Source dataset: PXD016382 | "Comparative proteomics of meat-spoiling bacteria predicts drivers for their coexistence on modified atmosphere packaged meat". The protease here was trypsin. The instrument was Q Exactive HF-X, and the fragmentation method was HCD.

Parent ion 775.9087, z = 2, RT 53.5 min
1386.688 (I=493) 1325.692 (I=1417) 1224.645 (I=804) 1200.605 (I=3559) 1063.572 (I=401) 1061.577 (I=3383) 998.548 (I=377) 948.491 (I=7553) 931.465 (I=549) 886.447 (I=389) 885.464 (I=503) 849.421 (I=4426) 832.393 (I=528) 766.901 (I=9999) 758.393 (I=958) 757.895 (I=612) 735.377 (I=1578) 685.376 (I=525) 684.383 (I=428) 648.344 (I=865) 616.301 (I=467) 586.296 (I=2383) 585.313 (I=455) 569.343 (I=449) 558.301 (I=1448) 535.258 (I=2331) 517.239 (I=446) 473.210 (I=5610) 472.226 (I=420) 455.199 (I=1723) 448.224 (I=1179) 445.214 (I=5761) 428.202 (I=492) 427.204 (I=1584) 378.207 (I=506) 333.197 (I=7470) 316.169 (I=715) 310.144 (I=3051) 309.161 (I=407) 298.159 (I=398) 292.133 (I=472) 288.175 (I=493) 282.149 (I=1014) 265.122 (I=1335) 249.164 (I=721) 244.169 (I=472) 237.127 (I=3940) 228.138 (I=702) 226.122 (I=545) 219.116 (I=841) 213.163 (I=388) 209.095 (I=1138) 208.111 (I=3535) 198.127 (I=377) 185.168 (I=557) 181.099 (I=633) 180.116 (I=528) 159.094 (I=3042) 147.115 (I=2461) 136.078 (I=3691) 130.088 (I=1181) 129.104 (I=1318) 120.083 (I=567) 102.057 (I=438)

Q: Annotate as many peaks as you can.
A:
y1	147.115
y2	333.197
y3	448.224
y4	535.258
y5	648.344
y6	735.377
y7	849.421
y8	948.491
y9	1061.577
y10	1224.645
y11	1325.692
b2	226.122
y1-H2O	129.104
y1-NH3	130.088
y2-NH3	316.169
y7-NH3	832.393
y8-NH3	931.465
b2-H2O	208.111
b2-NH3	209.095
b3-H2O	309.161
b3-NH3	310.144
b4-H2O	472.226
b4-NH3	473.210
b5-H2O	585.313
b5-NH3	586.296
b6-H2O	684.383
b8-H2O	885.464
b8-NH3	886.447
b9-H2O	998.548
b11-H2O	1200.605
b12-H2O	1386.688
a2	198.127
precursor-H2O²⁺	766.901
int. IV-CO	185.168
int. IV	213.163
int. TY-CO	237.127
int. TY	265.122
int. TYI	378.207
imm(Y)	136.078
imm(W)	159.094

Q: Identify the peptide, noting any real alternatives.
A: QPTYIVNSLSDWK 0.99

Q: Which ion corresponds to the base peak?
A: The signal at m/z 766.901 corresponds to precursor-H2O²⁺, namely the whole peptide after loss of water.

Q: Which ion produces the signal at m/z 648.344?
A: m/z 648.344 represents y5, namely the last 5 residues (LSDWK), charge 1+.

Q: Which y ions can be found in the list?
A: y1, y2, y3, y4, y5, y6, y7, y8, y9, y10 and y11.